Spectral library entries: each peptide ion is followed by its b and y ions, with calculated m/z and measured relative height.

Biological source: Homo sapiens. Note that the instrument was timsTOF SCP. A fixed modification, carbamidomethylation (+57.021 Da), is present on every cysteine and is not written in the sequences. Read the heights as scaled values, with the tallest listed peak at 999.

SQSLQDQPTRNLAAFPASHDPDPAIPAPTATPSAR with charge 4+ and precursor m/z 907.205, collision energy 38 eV
333.188	520	y3
400.717	999	y8^2
484.762	356	y10^2
531.289	417	y5
541.304	472	y11^2
602.326	267	y6
628.305	130	b11^2
684.847	657	b12^2
703.373	287	y7
800.426	424	y8
968.516	205	y10
984.992	280	y20^2
1083.022	294	b20^2

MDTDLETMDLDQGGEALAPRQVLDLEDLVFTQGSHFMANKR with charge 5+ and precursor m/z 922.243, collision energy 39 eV
247.075	294	b2
348.122	999	b3
417.257	176	y3
452.235	260	y7^2
463.149	470	b4
488.294	235	y4
524.261	122	y9^2
576.233	588	b5
588.291	285	y10^2
619.334	218	y5
638.814	470	y11^2
705.276	306	b6
712.349	613	y12^2
761.883	210	y13^2
766.403	340	y6
806.324	588	b7
818.425	248	y14^2
875.938	407	y15^2
903.462	122	y7
937.364	130	b8
940.460	214	y16^2
990.494	172	y8
997.002	302	y17^2
1047.515	101	y9
1052.391	206	b9
1054.515	180	y18^2
1144.512	113	b21^2
1165.475	201	b10
1175.574	201	y10
1276.621	218	y11
1280.502	130	b11
1423.690	76	y12

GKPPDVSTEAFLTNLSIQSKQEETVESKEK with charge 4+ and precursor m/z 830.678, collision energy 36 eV
341.182	457	b7^2
404.250	669	y3
456.227	542	b9^2
491.282	500	y4
495.256	542	b5
565.280	601	b11^2
594.325	381	b6
620.325	508	y5
621.822	703	b12^2
672.346	271	b13^2
681.357	999	b7
719.393	500	y6
820.441	347	y7
831.931	381	y14^2
875.447	423	y15^2
911.447	186	b9
931.989	178	y16^2
982.484	508	b10
989.010	415	y17^2
1078.526	102	y9
1129.552	432	b11
1169.610	110	y20^2

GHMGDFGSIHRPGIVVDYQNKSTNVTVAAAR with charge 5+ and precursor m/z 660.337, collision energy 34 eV
246.156	347	y2
317.193	353	y3
326.128	272	b3
383.150	224	b4
388.230	839	y4
487.299	545	y5
498.177	224	b5
588.346	999	y6
616.341	224	y12^2
645.245	187	b6
675.312	326	b13^2
680.371	289	y13^2
687.415	550	y7
731.854	214	b14^2
781.388	208	b15^2
789.298	134	b8
801.458	224	y8
819.416	246	y15^2
888.436	502	b17^2
902.383	187	b9
902.505	267	y9
989.537	112	y10

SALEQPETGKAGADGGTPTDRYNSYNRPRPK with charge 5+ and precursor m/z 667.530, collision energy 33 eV
244.166	214	y2
272.160	571	b3
327.214	622	y5^2
384.235	510	y6^2
401.203	367	b4
497.319	520	y4
529.262	642	b5
566.305	550	y9^2
585.293	245	b12^2
706.836	999	b15^2
725.887	459	y11^2
735.347	968	b16^2
783.400	540	y12^2
856.405	418	b8
882.450	510	y14^2
942.435	540	b20^2

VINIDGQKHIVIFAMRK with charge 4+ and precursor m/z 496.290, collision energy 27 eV
303.214	707	y2
327.203	831	b3
432.760	999	y7^2
434.254	920	y3
503.277	539	b9^2
505.292	270	y4
652.360	651	y5
765.444	618	y6
771.932	662	y13^2
864.512	539	y7
1114.655	225	y9

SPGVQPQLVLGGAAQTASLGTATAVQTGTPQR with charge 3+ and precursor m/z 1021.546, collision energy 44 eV
341.182	474	b4
400.230	310	y3
469.241	999	b5
501.278	568	y4
558.299	241	y5
566.293	577	b6
744.394	740	y15^2
787.406	319	y7
807.436	86	b8
886.474	422	y8
906.504	293	b9
957.511	164	y9
994.014	594	y21^2
1019.588	181	b10
1129.596	284	y11

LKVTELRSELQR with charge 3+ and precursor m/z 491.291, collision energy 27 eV
242.186	19	b2
303.178	36	y2
341.255	37	b3
394.722	84	y6^2
416.262	74	y3
442.302	22	b4
451.264	230	y7^2
515.786	91	y8^2
528.806	49	b9^2
545.304	71	y4
566.309	222	y9^2
571.345	20	b5
615.844	999	y10^2
632.336	113	y5
679.891	201	y11^2
684.429	36	b6
788.437	36	y6
901.521	13	y7
1056.605	30	b9

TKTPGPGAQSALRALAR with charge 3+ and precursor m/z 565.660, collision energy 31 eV
230.150	355	b2
246.156	215	y2
331.198	299	b3
359.240	93	y3
429.269	342	y8^2
430.277	187	y4
485.272	109	b5
493.299	152	y9^2
528.817	261	y10^2
555.301	31	b12^2
557.328	233	y11^2
582.325	90	b6
586.378	31	y5
605.854	318	y12^2
633.352	118	b13^2
634.365	986	y13^2
682.891	999	y14^2
710.383	68	b8
725.412	227	b15^2
733.415	519	y15^2
770.500	28	y7
797.463	90	y16^2
996.511	121	b11
1267.723	152	y13

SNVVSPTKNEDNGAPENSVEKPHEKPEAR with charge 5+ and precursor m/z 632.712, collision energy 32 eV
246.156	510	y2
301.151	999	b3
365.198	576	y6^2
375.199	901	y3
400.219	445	b4
433.728	434	y7^2
472.251	271	y4
482.254	901	y8^2
487.251	684	b5
546.301	695	y9^2
584.304	934	b6
600.346	521	y5
703.873	434	y12^2
729.389	423	y6
760.894	293	y13^2
825.416	858	y14^2
866.448	98	y7
873.942	597	y15^2
927.489	391	b9
963.501	673	y8
1091.596	836	y9
1220.638	206	y10

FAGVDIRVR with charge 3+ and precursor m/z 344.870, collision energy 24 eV
219.113	594	b2
272.190	63	y4^2
274.187	594	y2
329.703	517	y5^2
379.238	887	y6^2
407.748	230	y7^2
430.288	314	y3
443.267	999	y8^2
543.373	468	y4
658.399	475	y5

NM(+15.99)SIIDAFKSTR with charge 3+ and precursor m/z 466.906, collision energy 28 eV
246.150	911	y4^2
319.685	771	y5^2
355.203	771	y6^2
363.199	675	y3
469.259	438	y8^2
491.294	473	y4
525.801	999	y9^2
638.362	315	y5
709.399	350	y6
824.426	386	y7